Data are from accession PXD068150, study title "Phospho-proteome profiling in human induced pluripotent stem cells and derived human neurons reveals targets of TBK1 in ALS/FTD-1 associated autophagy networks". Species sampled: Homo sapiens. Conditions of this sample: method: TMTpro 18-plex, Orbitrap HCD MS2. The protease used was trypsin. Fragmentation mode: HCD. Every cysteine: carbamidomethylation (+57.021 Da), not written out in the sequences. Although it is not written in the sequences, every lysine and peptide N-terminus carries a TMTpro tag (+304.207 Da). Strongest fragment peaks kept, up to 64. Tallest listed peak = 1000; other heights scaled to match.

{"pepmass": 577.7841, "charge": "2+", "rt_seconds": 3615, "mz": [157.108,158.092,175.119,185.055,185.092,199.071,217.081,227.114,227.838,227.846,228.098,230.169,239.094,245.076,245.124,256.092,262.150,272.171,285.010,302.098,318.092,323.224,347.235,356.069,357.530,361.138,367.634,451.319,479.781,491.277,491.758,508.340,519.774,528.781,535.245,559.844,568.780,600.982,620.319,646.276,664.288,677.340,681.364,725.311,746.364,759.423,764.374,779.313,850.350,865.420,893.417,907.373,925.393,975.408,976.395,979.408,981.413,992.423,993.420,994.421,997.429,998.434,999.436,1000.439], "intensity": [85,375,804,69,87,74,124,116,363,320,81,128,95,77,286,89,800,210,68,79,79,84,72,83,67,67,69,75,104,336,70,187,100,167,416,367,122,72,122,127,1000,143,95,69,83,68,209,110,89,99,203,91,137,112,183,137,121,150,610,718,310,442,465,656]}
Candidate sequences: {"ADEGSESR": "99%"}
Monoisotopic mass: 1153.5536 Da
Matched intensity: 40%
Bonds covered: 7 of 7
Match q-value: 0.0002
Source protein: Intron Large complex component GCFC2 (GCFC2, P16383)
Position in protein: 84-91
Taxon: Homo sapiens
Annotation: 157.108 = y1-H2O; 158.092 = y1-NH3; 175.119 = y1; 245.124 = y2-NH3; 262.150 = y2; 302.098 = internal-DEG; 491.277 = b2; 535.245 = y5; 568.780 = precursor-H2O 2+; 620.319 = b3; 646.276 = y6-H2O; 664.288 = y6; 677.340 = b4; 746.364 = b5-H2O; 764.374 = b5; 779.313 = y7; 865.420 = a6; 893.417 = b6